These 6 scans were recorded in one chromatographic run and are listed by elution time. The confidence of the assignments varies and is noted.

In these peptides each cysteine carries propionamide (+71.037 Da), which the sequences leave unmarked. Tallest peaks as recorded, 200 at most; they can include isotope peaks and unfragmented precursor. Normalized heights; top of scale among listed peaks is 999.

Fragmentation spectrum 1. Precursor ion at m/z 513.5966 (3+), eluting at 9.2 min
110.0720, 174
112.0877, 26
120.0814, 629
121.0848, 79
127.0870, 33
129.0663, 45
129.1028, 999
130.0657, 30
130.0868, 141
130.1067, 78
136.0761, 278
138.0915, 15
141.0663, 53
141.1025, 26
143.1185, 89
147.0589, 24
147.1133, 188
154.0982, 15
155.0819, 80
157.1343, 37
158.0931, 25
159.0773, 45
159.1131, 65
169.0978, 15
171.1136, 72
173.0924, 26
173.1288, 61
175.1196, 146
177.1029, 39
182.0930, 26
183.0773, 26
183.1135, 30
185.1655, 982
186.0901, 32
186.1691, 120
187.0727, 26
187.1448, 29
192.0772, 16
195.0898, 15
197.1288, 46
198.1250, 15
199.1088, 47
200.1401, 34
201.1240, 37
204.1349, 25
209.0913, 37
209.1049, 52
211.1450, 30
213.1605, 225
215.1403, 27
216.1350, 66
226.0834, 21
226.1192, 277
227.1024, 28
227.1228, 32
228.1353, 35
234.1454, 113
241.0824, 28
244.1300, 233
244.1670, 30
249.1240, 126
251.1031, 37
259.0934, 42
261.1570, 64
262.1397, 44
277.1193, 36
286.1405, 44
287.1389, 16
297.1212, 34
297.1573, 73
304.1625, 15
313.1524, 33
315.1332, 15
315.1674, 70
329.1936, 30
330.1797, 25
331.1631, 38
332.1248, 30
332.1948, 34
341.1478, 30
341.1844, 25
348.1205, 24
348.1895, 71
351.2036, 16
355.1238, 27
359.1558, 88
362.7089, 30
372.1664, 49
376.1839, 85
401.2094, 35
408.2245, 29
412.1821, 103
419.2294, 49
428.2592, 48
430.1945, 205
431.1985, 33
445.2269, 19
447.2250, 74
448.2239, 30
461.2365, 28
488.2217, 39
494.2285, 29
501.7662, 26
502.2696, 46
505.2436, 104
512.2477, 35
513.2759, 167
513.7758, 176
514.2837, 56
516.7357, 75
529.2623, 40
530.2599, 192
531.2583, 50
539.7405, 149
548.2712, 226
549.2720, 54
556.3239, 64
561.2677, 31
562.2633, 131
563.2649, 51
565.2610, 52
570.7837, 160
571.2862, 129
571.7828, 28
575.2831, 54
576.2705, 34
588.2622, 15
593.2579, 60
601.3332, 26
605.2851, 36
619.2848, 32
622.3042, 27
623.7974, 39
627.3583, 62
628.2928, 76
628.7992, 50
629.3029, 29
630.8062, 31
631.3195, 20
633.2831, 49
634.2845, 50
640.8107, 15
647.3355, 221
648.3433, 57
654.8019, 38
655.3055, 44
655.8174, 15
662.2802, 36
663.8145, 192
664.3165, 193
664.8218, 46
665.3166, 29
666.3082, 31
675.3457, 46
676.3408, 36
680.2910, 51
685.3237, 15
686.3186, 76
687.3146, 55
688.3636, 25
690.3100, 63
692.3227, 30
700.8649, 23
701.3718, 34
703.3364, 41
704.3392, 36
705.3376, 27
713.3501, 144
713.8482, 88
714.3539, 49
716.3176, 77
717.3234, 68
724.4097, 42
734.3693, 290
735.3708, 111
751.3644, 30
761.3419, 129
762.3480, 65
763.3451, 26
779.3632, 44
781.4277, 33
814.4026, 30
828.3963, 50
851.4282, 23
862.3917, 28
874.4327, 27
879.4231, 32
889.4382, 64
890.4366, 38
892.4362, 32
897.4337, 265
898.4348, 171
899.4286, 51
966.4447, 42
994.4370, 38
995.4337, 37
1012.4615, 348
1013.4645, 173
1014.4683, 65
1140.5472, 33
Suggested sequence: IVADKDYSVTANS[Formyl]K - 80%; else IVADKDYSVT[Formyl]ANSK - 10%
Localization is not certain.
Protein's organism: Homo sapiens | Observed mass: 1537.768 Da
Assignments (best match):
- y1-18, 129.1028
- y1-17, 130.0868
- y1-18 13C, 130.1067
- imm(Y), 136.0761
- VA-28 internal, 143.1185
- y1, 147.1133
- TA-18 internal, 155.0819
- AD-28 internal, 159.0773
- VA internal, 171.1136
- TA internal, 173.0924
- VT-28 internal, 173.1288
- VT-18 internal, 183.1135
- a2, 185.1655
- a2 13C, 186.1691
- AD internal, 187.0727
- VT internal, 201.1240
- b2, 213.1605
- y2-18, 244.1300
- YS internal, 251.1031
- y2, 262.1397
- VAD internal, 286.1405
- y6-18^2, 315.1674
- y3-17, 359.1558
- y3, 376.1839
- y4-17, 430.1945
- y4-17 13C, 431.1985
- y4, 447.2250
- y4 13C, 448.2239
- KDYS internal, 494.2285
- y5-18, 530.2599
- y5-18 13C, 531.2583
- y5, 548.2712
- y5 13C, 549.2720
- y10-17^2, 562.2633
- y10^2, 570.7837
- y10^2 13C, 571.2862
- y10^2 13C2, 571.7828
- y11-18^2, 619.2848
- y11^2, 628.2928
- y11^2 13C, 628.7992
- y11^2 13C2, 629.3029
- b12-17^2, 630.8062
- y6, 647.3355
- y6 13C, 648.3433
- y12-18^2, 654.8019
- y12-17^2, 655.3055
- y12^2, 663.8145
- y12^2 13C, 664.3165
- y12^2 13C2, 664.8218
- y13^2, 713.3501
- y13^2 13C, 713.8482
- y13^2 13C2, 714.3539
- y7, 734.3693
- y7 13C, 735.3708
- b8-18, 874.4327
- y8-18, 879.4231
- b8, 892.4362
- y8, 897.4337
- y8 13C, 898.4348
- y9, 1012.4615
- y9 13C, 1013.4645
- y9 13C2, 1014.4683
- y10, 1140.5472

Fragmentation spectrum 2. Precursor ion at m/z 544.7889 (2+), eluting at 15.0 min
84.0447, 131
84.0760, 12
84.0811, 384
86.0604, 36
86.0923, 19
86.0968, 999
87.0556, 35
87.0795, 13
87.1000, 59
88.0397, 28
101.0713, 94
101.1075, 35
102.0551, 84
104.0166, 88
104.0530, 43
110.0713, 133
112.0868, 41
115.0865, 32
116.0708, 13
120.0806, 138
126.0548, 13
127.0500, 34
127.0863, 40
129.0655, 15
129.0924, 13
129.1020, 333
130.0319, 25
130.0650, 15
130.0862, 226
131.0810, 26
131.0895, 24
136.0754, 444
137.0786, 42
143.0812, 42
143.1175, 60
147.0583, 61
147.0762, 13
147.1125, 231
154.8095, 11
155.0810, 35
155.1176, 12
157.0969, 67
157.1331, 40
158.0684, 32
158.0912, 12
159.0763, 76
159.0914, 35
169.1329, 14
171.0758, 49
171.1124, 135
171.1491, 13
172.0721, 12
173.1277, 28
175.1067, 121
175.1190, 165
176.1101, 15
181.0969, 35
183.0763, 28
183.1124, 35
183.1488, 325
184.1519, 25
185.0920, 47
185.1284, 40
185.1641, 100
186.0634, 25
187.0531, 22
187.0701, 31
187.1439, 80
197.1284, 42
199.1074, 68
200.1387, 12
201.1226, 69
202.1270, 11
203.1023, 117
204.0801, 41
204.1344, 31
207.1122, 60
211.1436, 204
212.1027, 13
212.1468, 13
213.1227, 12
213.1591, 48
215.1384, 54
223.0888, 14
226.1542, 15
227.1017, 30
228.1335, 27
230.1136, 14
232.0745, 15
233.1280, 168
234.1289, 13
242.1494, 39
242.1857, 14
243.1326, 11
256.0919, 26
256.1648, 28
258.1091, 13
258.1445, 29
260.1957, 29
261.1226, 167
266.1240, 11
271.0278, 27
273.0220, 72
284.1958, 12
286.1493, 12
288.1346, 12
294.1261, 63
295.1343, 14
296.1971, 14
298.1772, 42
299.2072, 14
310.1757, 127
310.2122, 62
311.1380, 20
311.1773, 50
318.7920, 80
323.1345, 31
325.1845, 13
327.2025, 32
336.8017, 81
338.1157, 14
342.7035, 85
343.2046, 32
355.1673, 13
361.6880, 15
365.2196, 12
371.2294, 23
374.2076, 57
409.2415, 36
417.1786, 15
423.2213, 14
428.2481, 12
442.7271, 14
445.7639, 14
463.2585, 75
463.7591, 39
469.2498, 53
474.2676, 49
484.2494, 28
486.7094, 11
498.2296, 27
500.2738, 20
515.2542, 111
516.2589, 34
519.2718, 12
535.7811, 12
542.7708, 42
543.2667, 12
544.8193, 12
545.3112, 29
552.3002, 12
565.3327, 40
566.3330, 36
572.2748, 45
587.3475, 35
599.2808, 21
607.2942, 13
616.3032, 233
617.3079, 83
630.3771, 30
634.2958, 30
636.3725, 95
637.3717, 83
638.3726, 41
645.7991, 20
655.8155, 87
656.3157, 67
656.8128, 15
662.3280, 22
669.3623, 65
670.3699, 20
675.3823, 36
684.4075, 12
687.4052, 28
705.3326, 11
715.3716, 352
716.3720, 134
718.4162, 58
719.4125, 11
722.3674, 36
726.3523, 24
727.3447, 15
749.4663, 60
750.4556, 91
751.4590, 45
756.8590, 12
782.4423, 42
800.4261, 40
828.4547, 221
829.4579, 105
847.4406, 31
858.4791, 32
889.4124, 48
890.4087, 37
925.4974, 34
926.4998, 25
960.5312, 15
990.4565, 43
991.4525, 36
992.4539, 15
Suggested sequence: YPIVTPS[Formyl]QR - 75%; else YPIVT[Formyl]PSQR - 10%
Localization is not certain.
Protein's organism: Homo sapiens | Observed mass: 1087.563 Da
Assignments (best match):
- imm(Q-17), 84.0447
- imm(L/I), 86.0968
- imm(L/I) 13C, 87.1000
- imm(Q), 101.0713
- imm(R-17), 112.0868
- imm(Y), 136.0754
- imm(Y) 13C, 137.0786
- y1-17, 158.0912
- y1, 175.1190
- a2, 233.1280
- a2 13C, 234.1289
- b2, 261.1226
- y2-17, 286.1493
- VTP internal, 298.1772
- PIV internal, 310.2122
- b3, 374.2076
- y8^2, 463.2585
- y8^2 13C, 463.7591
- y4-17, 498.2296
- y4, 515.2542
- y4 13C, 516.2589
- parent-18^2, 535.7811
- y5-17, 599.2808
- y5, 616.3032
- y5 13C, 617.3079
- y6, 715.3716
- y6 13C, 716.3720
- y7, 828.4547
- y7 13C, 829.4579
- y8, 925.4974
- y8 13C, 926.4998

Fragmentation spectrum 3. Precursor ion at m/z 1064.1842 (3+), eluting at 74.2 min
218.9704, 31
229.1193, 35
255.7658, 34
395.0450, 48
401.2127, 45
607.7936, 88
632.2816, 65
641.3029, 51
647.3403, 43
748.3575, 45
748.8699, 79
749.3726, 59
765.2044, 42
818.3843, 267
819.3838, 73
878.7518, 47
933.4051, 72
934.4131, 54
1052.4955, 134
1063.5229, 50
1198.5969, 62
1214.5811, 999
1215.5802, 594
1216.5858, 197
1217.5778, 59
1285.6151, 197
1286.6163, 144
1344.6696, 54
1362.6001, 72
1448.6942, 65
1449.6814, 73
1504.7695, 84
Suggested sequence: AANDQGEAVKDVTLTVEYAPALDSVGCPER at M+1 - 55%
Observed mass: 3189.531 Da (M+1 peak)
Assignments:
- VE internal, 229.1193
- y3, 401.2127
- y11^2, 607.7936
- y5, 632.2816
- b13-18^2, 641.3029
- b15-17^2, 748.8699
- b15-17^2 13C, 749.3726
- y7, 818.3843
- y7 13C, 819.3838
- y8, 933.4051
- y8 13C, 934.4131
- y11, 1214.5811
- y11 13C, 1215.5802
- y11 13C2, 1216.5858
- y12, 1285.6151
- y12 13C, 1286.6163
- y13, 1448.6942

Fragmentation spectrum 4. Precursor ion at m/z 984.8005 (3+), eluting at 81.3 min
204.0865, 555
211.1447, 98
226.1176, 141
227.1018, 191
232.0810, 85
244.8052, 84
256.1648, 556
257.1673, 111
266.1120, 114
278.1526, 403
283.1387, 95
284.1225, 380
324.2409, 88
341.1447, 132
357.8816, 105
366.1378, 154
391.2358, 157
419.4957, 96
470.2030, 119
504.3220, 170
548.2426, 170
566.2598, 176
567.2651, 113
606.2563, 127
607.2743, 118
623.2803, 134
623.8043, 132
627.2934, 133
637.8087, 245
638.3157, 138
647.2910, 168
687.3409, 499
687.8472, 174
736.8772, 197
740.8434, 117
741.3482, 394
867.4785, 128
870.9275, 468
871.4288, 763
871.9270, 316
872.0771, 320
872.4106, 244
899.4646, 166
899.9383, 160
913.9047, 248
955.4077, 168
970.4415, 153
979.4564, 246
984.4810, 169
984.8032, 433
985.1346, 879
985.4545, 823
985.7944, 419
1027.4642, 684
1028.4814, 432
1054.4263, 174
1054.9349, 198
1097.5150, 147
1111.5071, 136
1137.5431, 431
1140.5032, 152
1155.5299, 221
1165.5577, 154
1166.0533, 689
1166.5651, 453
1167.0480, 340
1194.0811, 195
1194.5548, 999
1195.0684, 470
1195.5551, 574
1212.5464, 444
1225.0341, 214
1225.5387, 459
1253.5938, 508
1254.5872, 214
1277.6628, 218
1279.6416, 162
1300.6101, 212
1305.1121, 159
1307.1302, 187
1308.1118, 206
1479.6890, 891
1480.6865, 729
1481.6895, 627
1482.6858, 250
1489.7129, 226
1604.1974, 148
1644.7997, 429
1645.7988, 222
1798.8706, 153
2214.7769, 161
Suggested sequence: GPEGPQGPP[Oxidation]GHQGPPGPDECEILDIIMK - 35%
Observed mass: 2951.380 Da
Assignments:
- b3-18, 266.1120
- y2, 278.1526
- GPQ internal, 283.1387
- b3, 284.1225
- b4, 341.1447
- y3, 391.2358
- y4, 504.3220
- b6-18, 548.2426
- b6, 566.2598
- b6 13C, 567.2651
- b7-17, 606.2563
- b7, 623.2803
- y15^2, 870.9275
- y15^2 13C, 871.4288
- y15^2 13C2, 871.9270
- parent^3, 984.8032
- parent^3 13C, 985.1346
- b11, 1027.4642
- b21^2, 1054.4263
- b21^2 13C, 1054.9349
- b12, 1155.5299
- y21^2, 1165.5577
- y22^2, 1194.0811
- b13, 1212.5464
- b24^2, 1225.0341
- b24^2 13C, 1225.5387
- y10, 1277.6628
- y12, 1489.7129

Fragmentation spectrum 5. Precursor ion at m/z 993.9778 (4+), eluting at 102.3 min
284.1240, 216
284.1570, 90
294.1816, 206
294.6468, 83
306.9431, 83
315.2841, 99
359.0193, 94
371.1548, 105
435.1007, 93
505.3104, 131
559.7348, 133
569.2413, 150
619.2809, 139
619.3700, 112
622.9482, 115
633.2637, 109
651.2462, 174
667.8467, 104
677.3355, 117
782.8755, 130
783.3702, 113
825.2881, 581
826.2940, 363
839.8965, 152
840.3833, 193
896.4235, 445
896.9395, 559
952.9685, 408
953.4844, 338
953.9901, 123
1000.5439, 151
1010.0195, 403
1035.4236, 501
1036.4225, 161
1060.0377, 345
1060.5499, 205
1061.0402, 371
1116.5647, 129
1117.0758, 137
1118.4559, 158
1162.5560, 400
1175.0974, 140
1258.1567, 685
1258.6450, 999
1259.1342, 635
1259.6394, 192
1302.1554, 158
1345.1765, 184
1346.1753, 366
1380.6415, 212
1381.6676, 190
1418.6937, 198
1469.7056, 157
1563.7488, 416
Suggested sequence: CPDYTCPITFSSPADITILLDGSASVGSHNFDTTKR at M+1 - 90%
Matched intensity: 44% | Protein's organism: Homo sapiens | Observed mass: 3971.882 Da (M+1 peak)
Assignments:
- PAD internal, 284.1240
- SPAD internal, 371.1548
- y4, 505.3104
- b5, 651.2462
- b6, 825.2881
- b6 13C, 826.2940
- y16^2, 839.8965
- y17^2, 896.4235
- y18^2, 952.9685
- b8, 1035.4236
- b8 13C, 1036.4225
- y20^2, 1060.0377
- y21^2, 1116.5647
- y21^2 13C, 1117.0758
- b9-18, 1118.4559
- y10, 1162.5560
- y24^2, 1258.1567
- y26^2, 1345.1765
- y27^2, 1418.6937
- y15, 1563.7488

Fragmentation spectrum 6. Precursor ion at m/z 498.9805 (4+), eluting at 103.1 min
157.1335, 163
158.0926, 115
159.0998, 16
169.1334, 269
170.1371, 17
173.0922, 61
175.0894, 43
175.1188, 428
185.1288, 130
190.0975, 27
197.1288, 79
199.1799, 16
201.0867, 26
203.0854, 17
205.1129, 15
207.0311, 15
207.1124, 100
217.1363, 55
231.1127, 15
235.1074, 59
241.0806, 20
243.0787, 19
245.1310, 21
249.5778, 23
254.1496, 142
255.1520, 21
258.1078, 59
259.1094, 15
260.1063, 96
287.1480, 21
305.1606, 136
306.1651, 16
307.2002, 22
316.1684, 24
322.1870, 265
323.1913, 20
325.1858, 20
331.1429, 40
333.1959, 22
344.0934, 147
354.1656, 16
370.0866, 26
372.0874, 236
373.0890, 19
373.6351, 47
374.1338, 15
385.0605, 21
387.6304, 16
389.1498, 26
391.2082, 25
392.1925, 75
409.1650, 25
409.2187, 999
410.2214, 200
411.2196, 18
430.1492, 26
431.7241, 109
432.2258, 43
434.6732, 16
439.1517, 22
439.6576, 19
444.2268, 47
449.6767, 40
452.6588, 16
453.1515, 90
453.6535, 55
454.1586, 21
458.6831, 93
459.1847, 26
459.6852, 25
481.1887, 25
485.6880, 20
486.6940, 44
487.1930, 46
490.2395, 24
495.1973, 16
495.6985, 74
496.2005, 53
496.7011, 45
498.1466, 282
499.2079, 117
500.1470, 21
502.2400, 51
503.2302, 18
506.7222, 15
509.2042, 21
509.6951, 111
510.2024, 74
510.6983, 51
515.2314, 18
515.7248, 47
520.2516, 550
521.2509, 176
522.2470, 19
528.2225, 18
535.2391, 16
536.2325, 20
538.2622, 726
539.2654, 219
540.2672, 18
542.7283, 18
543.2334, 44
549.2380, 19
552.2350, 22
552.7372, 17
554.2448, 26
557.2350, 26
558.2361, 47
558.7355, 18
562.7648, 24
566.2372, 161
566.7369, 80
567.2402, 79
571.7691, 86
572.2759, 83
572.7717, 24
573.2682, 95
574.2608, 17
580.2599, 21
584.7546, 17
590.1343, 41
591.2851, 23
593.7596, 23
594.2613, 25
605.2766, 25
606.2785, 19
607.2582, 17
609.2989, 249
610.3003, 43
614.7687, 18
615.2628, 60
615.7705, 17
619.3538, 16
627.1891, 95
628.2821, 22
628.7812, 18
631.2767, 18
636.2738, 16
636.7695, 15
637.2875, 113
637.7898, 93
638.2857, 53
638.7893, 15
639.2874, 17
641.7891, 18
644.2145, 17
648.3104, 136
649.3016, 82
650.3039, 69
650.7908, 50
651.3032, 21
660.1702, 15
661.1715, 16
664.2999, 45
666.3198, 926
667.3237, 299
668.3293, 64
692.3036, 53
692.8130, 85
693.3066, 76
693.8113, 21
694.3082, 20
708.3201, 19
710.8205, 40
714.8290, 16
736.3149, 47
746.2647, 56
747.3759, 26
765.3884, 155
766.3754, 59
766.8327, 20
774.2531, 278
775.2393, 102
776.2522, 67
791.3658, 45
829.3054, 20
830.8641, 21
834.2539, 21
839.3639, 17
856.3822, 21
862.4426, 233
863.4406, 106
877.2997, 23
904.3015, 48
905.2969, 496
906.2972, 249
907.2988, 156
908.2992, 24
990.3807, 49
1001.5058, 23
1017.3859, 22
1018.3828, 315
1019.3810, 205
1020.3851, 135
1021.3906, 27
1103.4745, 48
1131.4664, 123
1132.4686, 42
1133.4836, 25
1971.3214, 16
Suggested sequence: unidentified
Observed mass: 1991.893 Da

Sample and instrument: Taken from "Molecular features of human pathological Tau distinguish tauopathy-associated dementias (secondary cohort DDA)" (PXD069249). Organism: Homo sapiens. Pathological Tau was isolated from post-mortem brain tissue of people with different tauopathies to find disease-specific molecular features. This subset compares progressive supranuclear palsy, corticobasal degeneration and Pick's disease in one brain region (Brodmann area 39). Experimental condition: material: brain tissue, Brodmann area 39; extract: sarkosyl-insoluble fraction; clinical group: progressive supranuclear palsy. Protein digestion was performed with trypsin. Mass spectrometer: Q Exactive HF. Fragmentation method: HCD.